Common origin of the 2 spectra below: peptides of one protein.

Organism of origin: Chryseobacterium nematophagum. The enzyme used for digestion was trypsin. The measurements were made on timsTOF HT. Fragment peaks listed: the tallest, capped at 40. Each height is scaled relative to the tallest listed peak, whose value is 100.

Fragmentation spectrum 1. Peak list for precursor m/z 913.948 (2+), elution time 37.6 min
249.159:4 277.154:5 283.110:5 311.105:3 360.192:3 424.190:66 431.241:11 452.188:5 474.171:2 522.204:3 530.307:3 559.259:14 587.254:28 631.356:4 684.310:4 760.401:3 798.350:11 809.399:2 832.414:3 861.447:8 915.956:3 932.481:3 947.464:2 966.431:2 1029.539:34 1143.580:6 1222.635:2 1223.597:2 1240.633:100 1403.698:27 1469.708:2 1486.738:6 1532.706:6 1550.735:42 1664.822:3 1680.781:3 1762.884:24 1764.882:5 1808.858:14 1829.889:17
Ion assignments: 249.159 a2; 277.154 b2; 283.110 int(M[Oxidation]Y-CO); 311.105 int(M[Oxidation]Y); 360.192 b3-CH4SO; 424.190 b3; 431.241 y3; 522.204 int(M[Oxidation]YPN); 530.307 y4; 559.259 a4; 587.254 b4; 631.356 y5; 684.310 b5; 760.401 y6; 798.350 b6; 832.414 y14 2+; 861.447 y7; 932.481 y8; 1029.539 y9; 1143.580 y10; 1222.635 y11-H2O; 1223.597 y11-NH3; 1240.633 y11; 1403.698 y12; 1469.708 b13-CH4SO; 1486.738 y13-CH4SO; 1550.735 y13; 1680.781 b14
Likeliest peptide: YIM[Oxidation]YPNPATETVHFK 99%

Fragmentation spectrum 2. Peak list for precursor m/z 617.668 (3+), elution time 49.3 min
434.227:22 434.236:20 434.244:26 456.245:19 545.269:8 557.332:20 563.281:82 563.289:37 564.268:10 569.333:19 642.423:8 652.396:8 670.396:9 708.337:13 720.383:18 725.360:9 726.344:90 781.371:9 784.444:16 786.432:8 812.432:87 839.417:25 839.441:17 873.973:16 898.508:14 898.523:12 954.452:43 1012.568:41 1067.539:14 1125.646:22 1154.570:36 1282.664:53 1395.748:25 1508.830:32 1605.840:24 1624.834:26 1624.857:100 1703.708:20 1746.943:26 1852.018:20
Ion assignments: 434.236 y4; 456.245 b4; 545.269 y5-H2O; 563.281 y5; 569.333 b5; 708.337 y6-H2O; 726.344 y6; 812.432 y14 2+; 954.452 y8; 1012.568 b9; 1067.539 y9; 1125.646 b10; 1154.570 y10; 1282.664 y11; 1395.748 y12; 1508.830 y13; 1605.840 y14-H2O
Likeliest peptide: NIDLIKSIDLYETTGR 99%

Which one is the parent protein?
T9SS C-terminal target domain-containing protein (D1632_17135, A0A3M7L7G4).

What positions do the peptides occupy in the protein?
YIMYPNPATETVHFK (183-197), NIDLIKSIDLYETTGR (198-213).

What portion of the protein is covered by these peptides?
The peptides cover 31 of the 254 residues, i.e. 12%.